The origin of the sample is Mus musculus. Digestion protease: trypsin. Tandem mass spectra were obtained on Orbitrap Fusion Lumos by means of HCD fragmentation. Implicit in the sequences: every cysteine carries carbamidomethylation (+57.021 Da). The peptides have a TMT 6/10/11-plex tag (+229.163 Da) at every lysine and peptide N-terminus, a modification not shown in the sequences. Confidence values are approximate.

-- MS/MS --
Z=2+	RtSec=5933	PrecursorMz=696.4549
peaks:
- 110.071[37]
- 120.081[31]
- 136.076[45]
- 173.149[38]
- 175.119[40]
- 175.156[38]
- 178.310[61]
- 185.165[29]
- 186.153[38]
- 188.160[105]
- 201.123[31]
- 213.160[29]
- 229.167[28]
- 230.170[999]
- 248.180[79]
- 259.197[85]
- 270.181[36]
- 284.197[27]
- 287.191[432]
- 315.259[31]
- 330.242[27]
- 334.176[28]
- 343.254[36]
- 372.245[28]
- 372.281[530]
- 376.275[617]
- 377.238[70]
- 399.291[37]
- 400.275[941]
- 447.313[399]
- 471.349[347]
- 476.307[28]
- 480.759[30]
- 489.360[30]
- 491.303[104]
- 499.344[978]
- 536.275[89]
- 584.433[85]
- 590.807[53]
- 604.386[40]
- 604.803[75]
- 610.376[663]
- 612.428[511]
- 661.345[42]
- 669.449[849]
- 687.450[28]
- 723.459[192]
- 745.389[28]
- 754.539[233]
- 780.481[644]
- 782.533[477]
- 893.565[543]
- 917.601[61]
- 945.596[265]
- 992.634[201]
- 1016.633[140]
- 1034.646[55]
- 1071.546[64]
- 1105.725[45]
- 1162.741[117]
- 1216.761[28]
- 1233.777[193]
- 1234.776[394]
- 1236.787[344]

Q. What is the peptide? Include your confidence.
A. GLVLGIYAK (0.99)

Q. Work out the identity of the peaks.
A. 230.170 -> whole tag; 499.344 -> b3; 400.275 -> b2; 669.449 -> b5; 610.376 -> y3; 780.481 -> y5; 376.275 -> y1; 893.565 -> y6; 372.281 -> a2; 612.428 -> b4; 782.533 -> b6; 287.191 -> b1; 447.313 -> y2; 471.349 -> a3; 945.596 -> b7; 754.539 -> a6; 992.634 -> y7; 723.459 -> y4; 1016.633 -> b8; 259.197 -> a1; 584.433 -> a4; 917.601 -> a7; 1105.725 -> y8; 136.076 -> Y immonium; 270.181 -> int VLG; 213.160 -> int LV; 185.165 -> int LV-CO; 334.176 -> int GIY; 687.450 -> p-H2O++; 284.197 -> int LGI